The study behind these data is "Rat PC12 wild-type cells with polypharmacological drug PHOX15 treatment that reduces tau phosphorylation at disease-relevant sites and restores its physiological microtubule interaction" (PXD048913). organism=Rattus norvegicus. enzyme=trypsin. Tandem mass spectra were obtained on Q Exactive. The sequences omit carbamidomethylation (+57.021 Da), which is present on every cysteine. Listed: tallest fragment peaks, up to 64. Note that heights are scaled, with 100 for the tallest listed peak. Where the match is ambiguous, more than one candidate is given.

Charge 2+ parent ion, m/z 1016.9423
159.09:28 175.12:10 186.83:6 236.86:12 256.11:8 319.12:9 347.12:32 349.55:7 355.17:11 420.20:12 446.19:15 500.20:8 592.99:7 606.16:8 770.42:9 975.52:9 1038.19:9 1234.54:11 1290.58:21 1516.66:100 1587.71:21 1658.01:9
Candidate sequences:
1. WCVAPEGPWVCVGDMNR: 0.90
Elemental formula: C88H129N25O25S3
Calculated monoisotopic mass: 2031.8754 Da
Precursor mass error: -2.6 ppm
Explained intensity: 69%
Bond coverage: 6 of 16
Order not shown by the fragments: W1-C2, P5-E6, G7-D14, M15-N16
Assignments: y1 175.12, y3 420.20, y11 1290.58, y13 1516.66, y14 1587.71, b2 347.12, b3 446.19, a2 319.12, immonium W 159.09